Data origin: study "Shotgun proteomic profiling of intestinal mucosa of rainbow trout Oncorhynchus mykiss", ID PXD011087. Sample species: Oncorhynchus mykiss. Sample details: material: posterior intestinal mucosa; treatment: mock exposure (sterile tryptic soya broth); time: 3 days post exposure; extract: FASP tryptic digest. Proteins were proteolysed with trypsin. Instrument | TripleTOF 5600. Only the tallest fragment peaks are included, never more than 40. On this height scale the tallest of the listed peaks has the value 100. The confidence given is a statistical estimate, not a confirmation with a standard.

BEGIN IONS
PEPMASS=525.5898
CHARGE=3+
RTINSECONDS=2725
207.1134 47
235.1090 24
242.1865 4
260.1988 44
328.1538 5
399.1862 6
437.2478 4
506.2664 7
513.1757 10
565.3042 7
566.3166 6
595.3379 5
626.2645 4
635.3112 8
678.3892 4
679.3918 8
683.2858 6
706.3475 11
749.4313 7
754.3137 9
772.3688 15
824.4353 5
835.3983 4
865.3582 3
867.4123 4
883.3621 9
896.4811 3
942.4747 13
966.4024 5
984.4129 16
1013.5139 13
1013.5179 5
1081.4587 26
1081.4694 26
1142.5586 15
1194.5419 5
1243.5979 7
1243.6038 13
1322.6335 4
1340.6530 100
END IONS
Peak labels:
260.1988: y2 +IK
506.2664: y4 +MD
635.3112: y5 +E
772.3688: y6 +H
942.4747: y8 +GL
1013.5139: y9 +A
1142.5586: y10 +E
1243.5979: y11 +T
1340.6530: y12 +P
706.3475: y13^2 +A
235.1090: b2 +YA
242.1865: y2-H2O
1322.6335: y12-H2O
207.1134: a2
328.1538: int PTE
399.1862: int APTE
513.1757: int HEMD
Matches: {"YAPTEAGLHEMDIK": "confident, 99%"}
Chemical formula: C69H107N17O23S
Monoisotopic mass: 1573.7446 Da
Error: +1.9 ppm
Bond coverage: 10 of 13
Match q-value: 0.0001
Protein: Filamin A (flna, A0A8C7P4Z3)
Position in protein: 1739-1752
Taxon: Oncorhynchus mykiss
Measured neutral mass: 1573.748 Da
Order taken from the database: G7-L8, M11-D12, I13-K14